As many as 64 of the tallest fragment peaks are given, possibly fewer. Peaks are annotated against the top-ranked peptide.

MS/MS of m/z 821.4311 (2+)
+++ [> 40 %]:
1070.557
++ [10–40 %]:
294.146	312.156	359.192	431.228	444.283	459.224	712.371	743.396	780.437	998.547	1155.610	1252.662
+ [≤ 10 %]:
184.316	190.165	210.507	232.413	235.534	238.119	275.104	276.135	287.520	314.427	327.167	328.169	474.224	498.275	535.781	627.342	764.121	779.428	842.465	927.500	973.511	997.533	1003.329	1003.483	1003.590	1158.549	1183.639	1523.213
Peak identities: y3 +PDK = 359.192 | y4 +D = 474.224 | y7 +GLV = 743.396 | y8 +V = 842.465 | y9 +M = 973.511 | y10 +P = 1070.557 | y10++ = 535.781 | y11 +L = 1183.639 | b3 +(pyro)-QTV = 312.156 | b4 +F = 459.224 | b3-H2O = 294.146 | a4 = 431.228 | PMV internal = 328.169 | PMVGL internal = 498.275
Candidate: (pyro)-QTVFLPMVGLVDPDK
Posterior probability: 0.99
Mods: cyclisation to pyroglutamate on the N-terminus
Elemental formula: C76H120N16O22S
Precursor mass error: -0.4 ppm
Intensity explained: 53%
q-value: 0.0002
Neutral mass: 1640.848 Da
Residues the ladder does not order: Q1-V3, G9-V11, P13-K15

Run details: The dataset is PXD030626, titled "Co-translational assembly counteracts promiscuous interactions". Biological source: Saccharomyces cerevisiae. Sample conditions: material: affinity pull-down eluate. The proteins had been digested by trypsin. Which instrument? Orbitrap Fusion Lumos. Fragments with a clear isotope pattern were recalculated as singly charged ions.